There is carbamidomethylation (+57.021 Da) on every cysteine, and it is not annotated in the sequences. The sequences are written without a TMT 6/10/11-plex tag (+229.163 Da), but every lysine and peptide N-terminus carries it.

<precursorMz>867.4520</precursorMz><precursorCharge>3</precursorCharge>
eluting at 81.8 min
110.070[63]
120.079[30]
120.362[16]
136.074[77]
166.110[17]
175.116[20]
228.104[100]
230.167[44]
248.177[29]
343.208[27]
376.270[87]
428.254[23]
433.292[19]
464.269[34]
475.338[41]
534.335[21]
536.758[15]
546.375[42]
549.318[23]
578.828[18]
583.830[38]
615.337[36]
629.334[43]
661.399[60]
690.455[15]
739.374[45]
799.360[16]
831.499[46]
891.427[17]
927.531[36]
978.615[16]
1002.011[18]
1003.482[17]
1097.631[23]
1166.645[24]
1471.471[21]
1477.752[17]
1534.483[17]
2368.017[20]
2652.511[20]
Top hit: IRADIEVACYGYEGIDAVK (confidence 99%)
Modified residues: only the fixed ones
Calculated monoisotopic mass: 2599.3722 Da
Share of listed intensity explained: 50%
Backbone bonds with an ion: 10 of 18
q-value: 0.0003
From protein: Eukaryotic translation initiation factor 2 subunit 1 (Eif2s1, Q6ZWX6)
Position in protein: 191-209
Protein's organism: Mus musculus
Neutral mass: 2599.334 Da
Order taken from the database: I1-D4, I5-E6, V7-A8, Y10-G11, Y12-E13, G14-I15
Fragment ions: 376.27 y1, 475.34 y2, 546.38 y3, 661.40 y4, 831.50 y6, 343.21 b4++, 927.53 b6, 464.27 b6++, 1097.63 b8, 549.32 b8++, 629.33 b9++, 1477.75 b11, 739.37 b11++, 136.07 imm Y, 230.17 tag ion

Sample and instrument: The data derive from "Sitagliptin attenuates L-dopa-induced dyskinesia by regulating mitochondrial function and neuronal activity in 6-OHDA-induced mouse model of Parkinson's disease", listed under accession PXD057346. Source organism: Mus musculus. Striatal proteins digested on S-Trap with trypsin/LysC, TMT 11-plex labelled, pooled, high-pH reversed-phase fractionated into 24 fractions; nanoLC on C18 with Orbitrap Exploris 240 plus FAIMS Pro (CV -45/-60), HCD MS/MS. Sample conditions: run type: fraction series; material: striatum; mixed conditions: vehicle + L-dopa and sitagliptin + L-dopa; fraction: fraction 09. Enzyme: trypsin. Recorded with HCD fragmentation (instrument: Orbitrap Exploris 240).